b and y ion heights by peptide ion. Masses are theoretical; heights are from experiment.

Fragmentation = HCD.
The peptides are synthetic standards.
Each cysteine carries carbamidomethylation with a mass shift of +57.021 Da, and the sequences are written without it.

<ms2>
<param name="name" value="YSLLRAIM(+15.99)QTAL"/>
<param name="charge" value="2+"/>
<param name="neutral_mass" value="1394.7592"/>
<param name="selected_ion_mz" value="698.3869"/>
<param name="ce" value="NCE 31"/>
<productMz>132.10 203.14 251.10 304.19 364.19 432.25 477.27 482.77 546.80 597.32 632.84 633.37 704.41 817.49 919.50 964.53 1032.59 1092.59 1145.67 1193.63 1264.67</productMz>
<i>344 484 500 141 125 47 62 344 344 672 188 359 266 1000 188 922 78 344 62 281 125</i>
<ion>"y1" "y2" "b2" "y3" "b3" "y4" "b4" "b8^2" "b9^2" "b10^2" "b11^2" "b5" "b6" "b7" "y8" "b8" "y9" "b9" "y10" "b10" "b11"</ion>
</ms2>

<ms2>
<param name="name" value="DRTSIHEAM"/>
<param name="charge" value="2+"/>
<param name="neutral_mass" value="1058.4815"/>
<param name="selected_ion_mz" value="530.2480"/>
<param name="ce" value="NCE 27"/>
<productMz>150.06 221.10 350.14 355.68 420.20 455.72 472.73 487.20 573.30 710.36 788.36 839.40</productMz>
<i>80 40 40 350 1000 830 110 70 180 200 10 40</i>
<ion>"y1" "y2" "y3" "b6^2" "b7^2" "b8^2" "y8^2" "y4" "b5" "b6" "y7" "b7"</ion>
</ms2>

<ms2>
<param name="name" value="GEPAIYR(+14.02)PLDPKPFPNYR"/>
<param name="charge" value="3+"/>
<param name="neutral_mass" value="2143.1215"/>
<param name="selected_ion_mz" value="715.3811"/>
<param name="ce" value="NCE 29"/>
<productMz>187.07 284.12 355.16 397.20 461.25 468.25 509.78 549.28 696.35 793.40 801.43 838.95 895.49 931.01 979.54 1018.55 1126.59 1351.74</productMz>
<i>60 20 20 150 70 10 650 100 40 1000 10 80 50 50 190 80 650 20</i>
<ion>"b2" "b3" "b4" "y6^2" "y7^2" "b5" "y8^2" "y4" "y5" "y6" "b7" "y13^2" "y14^2" "y15^2" "y16^2" "y8" "b10" "b12"</ion>
</ms2>

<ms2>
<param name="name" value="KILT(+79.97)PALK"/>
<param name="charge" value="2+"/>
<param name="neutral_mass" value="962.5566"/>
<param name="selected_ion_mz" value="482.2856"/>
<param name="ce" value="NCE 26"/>
<productMz>147.11 242.19 260.20 331.23 355.27 418.24 428.29 536.28 609.30 704.37 722.38 817.46 835.47</productMz>
<i>388 153 176 24 118 35 1000 59 165 106 741 176 576</i>
<ion>"y1" "b2" "y2" "y3" "b3" "y7^2" "y4" "b4" "y5" "b6" "y6" "b7" "y7"</ion>
</ms2>

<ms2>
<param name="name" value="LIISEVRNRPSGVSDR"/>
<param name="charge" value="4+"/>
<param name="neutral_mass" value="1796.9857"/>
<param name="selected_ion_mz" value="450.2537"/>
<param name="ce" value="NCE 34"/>
<productMz>175.12 227.18 414.89 486.92 494.25 524.61 562.31 717.35</productMz>
<i>110 40 90 100 20 1000 310 40</i>
<ion>"y1" "b2" "y11^3" "y13^3" "y9^2" "y14^3" "y15^3" "y7"</ion>
</ms2>